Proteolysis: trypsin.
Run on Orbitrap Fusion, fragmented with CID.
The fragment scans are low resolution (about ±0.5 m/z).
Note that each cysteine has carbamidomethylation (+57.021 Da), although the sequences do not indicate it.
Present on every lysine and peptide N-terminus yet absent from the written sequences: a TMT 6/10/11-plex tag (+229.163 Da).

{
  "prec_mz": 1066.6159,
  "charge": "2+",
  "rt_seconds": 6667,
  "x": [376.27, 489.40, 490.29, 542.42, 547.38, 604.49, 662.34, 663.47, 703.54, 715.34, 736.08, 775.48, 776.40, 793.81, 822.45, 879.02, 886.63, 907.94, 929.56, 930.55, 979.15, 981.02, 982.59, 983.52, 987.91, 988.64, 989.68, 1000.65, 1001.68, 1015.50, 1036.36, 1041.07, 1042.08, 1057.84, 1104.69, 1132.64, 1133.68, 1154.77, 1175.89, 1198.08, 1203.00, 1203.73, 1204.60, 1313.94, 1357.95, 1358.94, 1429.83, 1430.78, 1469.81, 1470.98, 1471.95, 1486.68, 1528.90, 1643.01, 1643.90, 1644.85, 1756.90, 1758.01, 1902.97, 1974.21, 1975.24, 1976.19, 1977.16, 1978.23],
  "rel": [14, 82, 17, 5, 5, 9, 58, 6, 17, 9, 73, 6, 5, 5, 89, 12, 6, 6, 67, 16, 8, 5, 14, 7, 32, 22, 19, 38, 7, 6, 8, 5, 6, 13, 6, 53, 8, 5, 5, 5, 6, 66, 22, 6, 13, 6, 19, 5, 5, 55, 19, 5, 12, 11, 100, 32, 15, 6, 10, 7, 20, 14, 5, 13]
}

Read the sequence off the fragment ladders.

Converting the precursor at m/z 1066.6159 (2+) to neutral mass gives 2131.217 Da.

The y-ion series, read from the C-terminus, with a start of 19.018 (water plus a proton):
y1 376.27: +357.25 = K(+229.16)
y2 489.40: +113.13 = L/I
y3 604.49: +115.09 = D
y4 703.54: +99.05 = V
y6 929.56: +226.02 = a gap that may be E + P, or L/I + L/I (this step gives no order)
y7 1000.65: +71.09 = A
y8 1357.95: +357.30 = K(+229.16)
y9 1470.98: +113.03 = L/I
y11 1643.01: +172.03 = a gap that may be A + T, or D + G (this step gives no order)
The last y ion falls 489.21 short of MH+, which corresponds to a gap that may be E + M, or F + L/I, or L/I + M(+15.99), or P + Y, after taking off the terminal +229.16 (this step gives no order)

The b series goes from the N-terminus, and its starting value is a proton (1.007):
b2 490.29: +489.28 = a gap that may be E + M, or F + L/I, or L/I + M(+15.99), or P + Y, after taking off the terminal +229.16 (this step gives no order)
b3 547.38: +57.09 = G
b4 662.34: +114.96 = D
b5 775.48: +113.14 = L/I
b6 1132.64: +357.16 = K(+229.16)
b7 1203.73: +71.09 = A
b9 1429.83: +226.10 = a gap that may be E + P, or L/I + L/I (this step gives no order)
b10 1528.90: +99.07 = V
b11 1643.90: +115.00 = D
b12 1756.90: +113.00 = L/I
From: last b ion; to: whole peptide (MH+ - H2O); difference: 357.31 = K(+229.16)

These singly charged ions give only part of the sequence: [gap 489.28]GDLKA[gap 226.10]VDLK. Read L as L or I.

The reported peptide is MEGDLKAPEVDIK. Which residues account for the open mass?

(+229.16)-ME accounts for the 489.28 gap (calc. 489.246).
PE accounts for the 226.10 gap (calc. 226.095).
The peptide's calculated mass is 2131.217 Da.

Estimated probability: 0.99
Marked peaks: y(1) 376.27; y(2) 489.40; b(2) 490.29; b(3) 547.38; y(3) 604.49; b(4) 662.34; b(4) iso1 663.47; y(4) 703.54; b(9)^2 715.34; y(9)^2 736.08; b(5) 775.48; y(10)^2 793.81; b(11)^2 or y(11)^2 822.45; b(12)^2 879.02; y(12)^2 886.63; y(6) 929.56; y(6) iso1 930.55; y(7)-H2O 982.59; y(7) 1000.65; y(7) iso1 1001.68; parent-H2O^2 1057.84; a(6) 1104.69; b(6) 1132.64; b(6) iso1 1133.68; b(7) 1203.73; b(7) iso1 1204.60; y(8) 1357.95; y(8) iso1 1358.94; b(9) 1429.83; b(9) iso1 1430.78; y(9) 1470.98; y(9) iso1 1471.95; b(10) 1528.90; y(11) 1643.01; b(11) 1643.90; b(11) iso1 1644.85; b(12) 1756.90; b(12) iso1 1758.01